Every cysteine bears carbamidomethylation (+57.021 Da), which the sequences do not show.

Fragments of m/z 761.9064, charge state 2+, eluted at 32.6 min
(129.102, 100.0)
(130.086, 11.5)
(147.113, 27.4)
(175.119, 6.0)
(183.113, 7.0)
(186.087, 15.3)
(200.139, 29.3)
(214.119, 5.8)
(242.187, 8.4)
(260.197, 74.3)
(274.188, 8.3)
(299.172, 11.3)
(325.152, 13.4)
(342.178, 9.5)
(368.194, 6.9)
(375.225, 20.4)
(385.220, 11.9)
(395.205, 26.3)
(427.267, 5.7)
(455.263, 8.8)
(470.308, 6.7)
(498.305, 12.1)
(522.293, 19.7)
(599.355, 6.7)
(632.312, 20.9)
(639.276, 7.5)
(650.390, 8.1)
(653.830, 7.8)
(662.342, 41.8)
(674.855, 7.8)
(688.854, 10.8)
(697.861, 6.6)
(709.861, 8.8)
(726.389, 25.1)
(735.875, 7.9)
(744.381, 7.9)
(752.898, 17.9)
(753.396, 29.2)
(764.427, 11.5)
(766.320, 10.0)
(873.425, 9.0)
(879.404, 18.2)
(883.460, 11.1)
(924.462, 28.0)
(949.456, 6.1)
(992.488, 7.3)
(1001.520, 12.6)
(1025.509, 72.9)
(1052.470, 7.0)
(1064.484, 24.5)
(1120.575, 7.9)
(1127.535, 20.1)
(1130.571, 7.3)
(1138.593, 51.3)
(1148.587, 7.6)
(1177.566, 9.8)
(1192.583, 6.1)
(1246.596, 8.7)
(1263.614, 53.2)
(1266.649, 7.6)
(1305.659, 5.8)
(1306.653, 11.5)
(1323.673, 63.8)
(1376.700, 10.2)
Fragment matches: {"147.113": "y1", "260.197": "y2", "375.225": "y3", "522.293": "y4", "650.390": "y5", "764.427": "y6", "924.462": "y7", "1025.509": "y8", "1138.593": "y9", "1266.649": "y10", "1323.673": "y11", "662.342": "y11^2", "726.389": "y12^2", "200.139": "b2", "385.220": "b4", "498.305": "b5", "599.355": "b6", "873.425": "b8", "1001.520": "b9", "1148.587": "b10", "1263.614": "b11", "632.312": "b11^2", "1376.700": "b12", "688.854": "b12^2", "129.102": "y1-18", "130.086": "y1-17", "242.187": "y2-18", "1120.575": "y9-18", "1305.659": "y11-18", "1306.653": "y11-17", "653.830": "y11-17^2", "183.113": "b2-17", "368.194": "b4-17", "1130.571": "b10-18", "1246.596": "b11-17", "470.308": "a5", "752.898": "parent-18^2", "753.396": "parent-17^2", "186.087": "internal GQ", "299.172": "internal GQL", "427.267": "internal KGQL"}
What it could be:
1. AKGQLTCNKFDLK - 99%
Mods: only the fixed ones | Mass error: +0.6 ppm | Explained intensity: 79% | Bonds covered: 12 of 12

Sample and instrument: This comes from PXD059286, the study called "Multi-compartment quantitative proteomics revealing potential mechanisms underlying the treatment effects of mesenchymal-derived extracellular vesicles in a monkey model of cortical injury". In terms of species, the sample is from Macaca mulatta. The peptides result from digestion with trypsin. Instrument: Orbitrap Fusion Lumos (fragmentation by HCD).